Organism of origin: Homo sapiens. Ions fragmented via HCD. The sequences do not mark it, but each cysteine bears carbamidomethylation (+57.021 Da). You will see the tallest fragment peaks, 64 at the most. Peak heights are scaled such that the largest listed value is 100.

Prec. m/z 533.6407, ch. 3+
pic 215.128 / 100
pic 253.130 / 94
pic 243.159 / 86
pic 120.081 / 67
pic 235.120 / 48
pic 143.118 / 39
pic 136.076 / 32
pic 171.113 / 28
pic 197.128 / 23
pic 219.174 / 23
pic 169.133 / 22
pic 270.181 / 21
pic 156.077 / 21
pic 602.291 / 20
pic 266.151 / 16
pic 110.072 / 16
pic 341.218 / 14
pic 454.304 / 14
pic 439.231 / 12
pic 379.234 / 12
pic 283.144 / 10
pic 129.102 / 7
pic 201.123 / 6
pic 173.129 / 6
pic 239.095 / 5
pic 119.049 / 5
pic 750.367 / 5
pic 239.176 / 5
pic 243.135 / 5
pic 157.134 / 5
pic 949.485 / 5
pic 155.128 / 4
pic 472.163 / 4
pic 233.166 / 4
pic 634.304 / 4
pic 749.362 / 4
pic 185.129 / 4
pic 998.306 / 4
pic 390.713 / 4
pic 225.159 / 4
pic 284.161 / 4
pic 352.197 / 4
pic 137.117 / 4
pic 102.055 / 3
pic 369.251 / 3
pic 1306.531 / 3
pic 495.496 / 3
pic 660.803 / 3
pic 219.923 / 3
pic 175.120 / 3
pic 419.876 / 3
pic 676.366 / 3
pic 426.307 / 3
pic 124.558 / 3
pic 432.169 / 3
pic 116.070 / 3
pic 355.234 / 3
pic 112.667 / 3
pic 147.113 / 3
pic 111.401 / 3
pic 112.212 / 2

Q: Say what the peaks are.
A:
y(1): 156.077
y(2): 253.130
y(3): 352.197
y(4): 439.231
y(5): 602.291
y(6): 749.362
y(8): 949.485
b(2): 171.113
b(3): 270.181
b(4): 341.218
b(5): 454.304
y(2)-H2O: 235.120
a(2): 143.118
a(5): 426.307
int(AI-CO): 157.134
int(PV-CO): 169.133
int(SI-CO): 173.129
int(AI): 185.129
int(PV): 197.128
int(SI): 201.123
int(PVS-H2O): 266.151
int(PVS): 284.161
imm H: 110.072
imm F: 120.081
imm Y: 136.076

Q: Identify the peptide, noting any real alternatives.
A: GLVAIPVSIFYSVPH
Match confidence: 0.99

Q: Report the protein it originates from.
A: Kynurenine--oxoglutarate transaminase 1 (KYAT1, Q16773), residues 375 to 389.

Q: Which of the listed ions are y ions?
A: y1, y2, y3, y4, y5, y6 and y8.

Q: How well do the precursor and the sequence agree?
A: Expected m/z 533.6362; deviation +8.4 ppm.

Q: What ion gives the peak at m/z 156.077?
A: m/z: 156.077 | Ion: y(1) | Description: the last residue (H), charge 1+